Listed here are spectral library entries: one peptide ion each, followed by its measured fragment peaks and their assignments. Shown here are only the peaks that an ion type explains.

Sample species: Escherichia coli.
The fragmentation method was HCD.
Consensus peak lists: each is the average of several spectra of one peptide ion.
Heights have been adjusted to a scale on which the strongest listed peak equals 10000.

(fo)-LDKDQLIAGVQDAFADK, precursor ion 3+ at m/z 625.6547
120.081   10000 immonium F
129.103   4053 y1-H2O
130.086   1320 y1-NH3
147.113   1884 y1
157.134   1111 internal IA-CO
185.129   912 internal IA
244.130   714 y2-H2O
262.140   1550 y2
315.131   754 internal QDA
333.177   1350 y3
480.245   1039 y4
500.236   1154 b4
551.282   1250 y5
628.295   1895 b5
666.312   1366 y6
723.371   992 b6-H2O
741.377   2252 b6
777.346   830 y7-NH3
794.372   1150 y7
950.458   1550 y9
1021.495   1514 y10
Certainty: 85%
Also possible: LDK(fo)DQLIAGVQDAFADK (confidence 15%)

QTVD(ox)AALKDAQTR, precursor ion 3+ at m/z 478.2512
175.119   7312 y1
301.151   4293 internal AQT
359.695   2286 y6^2
416.237   2005 y7^2
472.247   7666 p-H2O^3
475.263   3810 y4
552.785   10000 y10^2
584.266   2486 b6-H2O
590.289   9936 y5
602.321   4039 y11^2
718.383   5415 y6
Certainty: 99%